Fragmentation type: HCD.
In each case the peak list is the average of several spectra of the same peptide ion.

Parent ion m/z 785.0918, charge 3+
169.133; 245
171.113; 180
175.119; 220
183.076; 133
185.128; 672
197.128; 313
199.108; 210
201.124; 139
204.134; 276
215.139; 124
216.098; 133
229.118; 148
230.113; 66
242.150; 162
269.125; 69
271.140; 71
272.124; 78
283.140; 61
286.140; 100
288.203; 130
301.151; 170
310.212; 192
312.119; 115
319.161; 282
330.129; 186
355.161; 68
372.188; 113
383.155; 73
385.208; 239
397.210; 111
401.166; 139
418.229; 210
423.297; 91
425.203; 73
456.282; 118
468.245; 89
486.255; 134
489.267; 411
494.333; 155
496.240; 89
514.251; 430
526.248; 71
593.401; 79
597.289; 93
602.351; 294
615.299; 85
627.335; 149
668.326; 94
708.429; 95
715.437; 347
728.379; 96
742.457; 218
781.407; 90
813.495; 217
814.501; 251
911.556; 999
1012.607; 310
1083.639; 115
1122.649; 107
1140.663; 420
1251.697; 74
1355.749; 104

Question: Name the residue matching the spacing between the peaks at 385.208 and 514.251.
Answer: The gap comes to 129.043. The residue that fits is glutamate (E), residue mass 129.043.

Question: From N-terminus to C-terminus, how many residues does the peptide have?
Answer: Peptide length = 24 residues.

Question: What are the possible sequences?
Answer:
- AIEAEITAQASQGATPVLLAVDGK	0.99

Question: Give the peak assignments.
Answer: 169.133 int. PV-CO | 171.113 int. AV | 185.128 b2 | 197.128 int. PV | 199.108 int. TP | 204.134 y2 | 215.139 int. IT | 216.098 int. SQ | 230.113 int. GAT | 271.140 int. AQA | 272.124 int. VDG | 286.140 int. AVD | 301.151 y3-H2O | 310.212 int. PVL | 312.119 int. EAE-H2O | 319.161 y3 | 330.129 int. EAE | 372.188 int. TAQA | 385.208 b4 | 418.229 y4 | 423.297 int. PVLL | 456.282 y9++ | 486.255 a5 | 489.267 y5 | 494.333 int. PVLLA | 496.240 b5-H2O | 514.251 b5 | 593.401 int. PVLLAV | 602.351 y6 | 627.335 b6 | 715.437 y7 | 728.379 b7 | 781.407 b8-H2O | 814.501 y8 | 911.556 y9 | 1012.607 y10 | 1083.639 y11 | 1122.649 y12-H2O | 1140.663 y12 | 1251.697 y13-NH3 | 1355.749 y14

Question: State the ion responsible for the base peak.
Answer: At m/z 911.556: y9, corresponding to the last 9 residues (PVLLAVDGK), charge 1+.

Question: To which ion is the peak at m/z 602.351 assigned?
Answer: Ion y6 is the peak at m/z 602.351: the last 6 residues (LAVDGK), charge 1+.